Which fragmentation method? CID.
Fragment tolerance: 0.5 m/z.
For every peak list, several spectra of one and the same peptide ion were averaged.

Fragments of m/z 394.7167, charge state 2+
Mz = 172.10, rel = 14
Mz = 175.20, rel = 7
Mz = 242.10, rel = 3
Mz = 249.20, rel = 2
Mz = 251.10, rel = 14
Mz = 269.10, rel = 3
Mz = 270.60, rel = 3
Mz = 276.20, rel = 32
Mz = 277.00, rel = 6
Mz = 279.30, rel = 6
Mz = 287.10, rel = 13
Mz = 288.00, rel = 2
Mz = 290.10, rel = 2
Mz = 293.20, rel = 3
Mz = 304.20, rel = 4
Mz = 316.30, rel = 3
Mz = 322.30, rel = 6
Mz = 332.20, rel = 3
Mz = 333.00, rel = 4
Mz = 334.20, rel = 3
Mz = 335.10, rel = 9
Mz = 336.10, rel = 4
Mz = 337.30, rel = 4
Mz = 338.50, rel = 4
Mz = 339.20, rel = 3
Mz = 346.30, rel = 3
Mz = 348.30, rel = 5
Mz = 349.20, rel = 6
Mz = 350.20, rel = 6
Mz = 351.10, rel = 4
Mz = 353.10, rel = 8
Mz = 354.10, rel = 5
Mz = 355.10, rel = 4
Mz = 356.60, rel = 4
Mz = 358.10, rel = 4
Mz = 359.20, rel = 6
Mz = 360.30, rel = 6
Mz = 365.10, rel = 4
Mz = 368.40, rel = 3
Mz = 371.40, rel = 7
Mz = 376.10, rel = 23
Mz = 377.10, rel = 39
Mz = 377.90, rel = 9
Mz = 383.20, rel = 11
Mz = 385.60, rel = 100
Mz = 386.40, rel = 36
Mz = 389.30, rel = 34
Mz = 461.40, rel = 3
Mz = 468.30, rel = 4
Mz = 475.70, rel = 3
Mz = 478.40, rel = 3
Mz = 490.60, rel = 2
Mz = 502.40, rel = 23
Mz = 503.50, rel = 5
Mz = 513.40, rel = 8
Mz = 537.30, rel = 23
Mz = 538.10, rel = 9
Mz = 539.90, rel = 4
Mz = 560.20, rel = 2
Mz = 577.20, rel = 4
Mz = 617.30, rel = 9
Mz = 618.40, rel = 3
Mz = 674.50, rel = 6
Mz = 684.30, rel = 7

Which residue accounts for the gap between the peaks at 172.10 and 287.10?
Spacing 115.00 -> aspartate (D), residue mass 115.03.

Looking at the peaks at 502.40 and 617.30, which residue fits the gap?
The residue matching the gap of 114.90 is aspartate (D), residue mass 115.03.

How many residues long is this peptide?
Peptide length = 7 residues.

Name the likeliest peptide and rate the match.
NGDLITR
Posterior probability: 99%

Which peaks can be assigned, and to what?
385.60,p-18(2+)
389.30,y3
276.20,y2
502.40,y4
172.10,b2
287.10,b3
383.20,b4-17
617.30,y5
513.40,b5
175.20,y1
674.50,y6
503.50,y4 M+1
618.40,y5 M+1
269.10,b3-18